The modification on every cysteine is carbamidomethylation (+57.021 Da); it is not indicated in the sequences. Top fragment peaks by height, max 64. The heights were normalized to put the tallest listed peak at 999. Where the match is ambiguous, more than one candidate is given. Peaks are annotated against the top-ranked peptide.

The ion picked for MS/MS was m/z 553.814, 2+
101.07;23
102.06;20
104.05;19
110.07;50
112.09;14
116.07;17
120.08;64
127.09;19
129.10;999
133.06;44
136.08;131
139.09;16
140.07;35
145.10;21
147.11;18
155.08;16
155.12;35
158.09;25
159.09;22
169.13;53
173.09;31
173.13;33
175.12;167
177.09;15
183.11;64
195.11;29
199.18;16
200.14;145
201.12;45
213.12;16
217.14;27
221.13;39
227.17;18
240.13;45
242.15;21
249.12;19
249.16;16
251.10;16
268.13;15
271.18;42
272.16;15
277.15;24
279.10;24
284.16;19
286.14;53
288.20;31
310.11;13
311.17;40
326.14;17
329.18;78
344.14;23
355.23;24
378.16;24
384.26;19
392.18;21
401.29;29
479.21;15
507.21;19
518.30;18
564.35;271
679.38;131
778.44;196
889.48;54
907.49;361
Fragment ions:
102.06,immonium E
112.09,immonium R-NH3
136.08,immonium Y
158.09,y1-NH3
175.12,y1
183.11,b2-NH3
199.18,internal LL-CO
200.14,b2
227.17,internal LL
249.16,internal YL-CO
251.10,internal DY-CO
271.18,y2-NH3
277.15,internal YL
279.10,internal DY
288.20,y2
311.17,b3-H2O
326.14,internal EVD-H2O
329.18,b3
344.14,internal EVD
378.16,internal VDY
384.26,y3-NH3
392.18,internal DYL
401.29,y3
507.21,internal EVDY
518.30,y8(2+)
564.35,y4
679.38,y5
778.44,y6
889.48,y7-H2O
907.49,y7
Peptide call: AKEVDYLLR
Assignment confidence: weak, 50%
Competing matches: AKEVDYLIR, weak, 50%
Precursor neutral mass: 1105.613 Da

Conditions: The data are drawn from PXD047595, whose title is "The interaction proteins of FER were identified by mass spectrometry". The sample analysed here came from Arabidopsis thaliana. Peptides were produced with trypsin as the protease. Instrument: Q Exactive Plus (fragmentation by HCD).